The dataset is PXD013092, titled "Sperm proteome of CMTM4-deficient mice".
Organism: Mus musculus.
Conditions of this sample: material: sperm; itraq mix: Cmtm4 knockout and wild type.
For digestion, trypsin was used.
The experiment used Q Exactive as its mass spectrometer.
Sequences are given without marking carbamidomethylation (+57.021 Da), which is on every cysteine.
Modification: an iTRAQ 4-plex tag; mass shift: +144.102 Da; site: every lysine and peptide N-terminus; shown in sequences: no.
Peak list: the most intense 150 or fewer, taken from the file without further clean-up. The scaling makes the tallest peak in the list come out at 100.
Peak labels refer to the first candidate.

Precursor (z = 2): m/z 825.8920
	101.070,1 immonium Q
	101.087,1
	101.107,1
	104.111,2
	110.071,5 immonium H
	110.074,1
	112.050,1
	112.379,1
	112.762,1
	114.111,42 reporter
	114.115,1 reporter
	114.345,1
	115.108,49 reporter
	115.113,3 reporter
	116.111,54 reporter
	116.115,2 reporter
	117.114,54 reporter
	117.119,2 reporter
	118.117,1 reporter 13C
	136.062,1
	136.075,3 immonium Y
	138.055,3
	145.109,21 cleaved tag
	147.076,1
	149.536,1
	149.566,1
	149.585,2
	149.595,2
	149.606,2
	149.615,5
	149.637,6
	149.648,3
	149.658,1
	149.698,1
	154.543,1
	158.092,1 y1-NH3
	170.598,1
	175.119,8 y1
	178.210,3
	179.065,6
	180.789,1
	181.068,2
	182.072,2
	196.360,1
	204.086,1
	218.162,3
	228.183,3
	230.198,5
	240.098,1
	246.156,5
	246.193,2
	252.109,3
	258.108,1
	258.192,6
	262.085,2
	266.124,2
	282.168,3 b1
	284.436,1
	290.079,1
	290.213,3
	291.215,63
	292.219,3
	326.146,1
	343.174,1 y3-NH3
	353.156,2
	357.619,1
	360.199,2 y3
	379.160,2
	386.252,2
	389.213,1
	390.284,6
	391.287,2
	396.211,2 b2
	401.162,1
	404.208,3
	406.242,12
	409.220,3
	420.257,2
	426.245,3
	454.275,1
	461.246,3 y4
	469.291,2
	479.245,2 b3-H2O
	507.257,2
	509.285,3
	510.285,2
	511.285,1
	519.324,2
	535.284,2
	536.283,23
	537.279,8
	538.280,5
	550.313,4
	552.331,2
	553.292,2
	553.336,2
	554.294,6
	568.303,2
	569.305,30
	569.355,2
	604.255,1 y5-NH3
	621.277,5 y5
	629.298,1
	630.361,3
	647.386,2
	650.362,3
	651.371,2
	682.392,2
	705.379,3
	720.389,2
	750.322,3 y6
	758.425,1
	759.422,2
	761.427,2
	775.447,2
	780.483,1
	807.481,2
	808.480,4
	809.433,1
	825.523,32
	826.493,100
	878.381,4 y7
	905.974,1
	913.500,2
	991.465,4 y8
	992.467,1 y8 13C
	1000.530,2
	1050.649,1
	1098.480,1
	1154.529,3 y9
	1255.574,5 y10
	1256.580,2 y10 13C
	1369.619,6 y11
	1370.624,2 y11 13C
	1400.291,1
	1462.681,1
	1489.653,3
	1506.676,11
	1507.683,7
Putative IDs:
1. HNTYLQECTGQR, strong
Elemental formula: C65[13C]3H107N22[15N]O23S
Monoisotopic mass: 1649.7702 Da
Cleavages seen: 10 of 11
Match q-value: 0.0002
Source protein: E3 ubiquitin-protein ligase UBR4 (Ubr4, A2AN08)
Order taken from the database: G10-Q11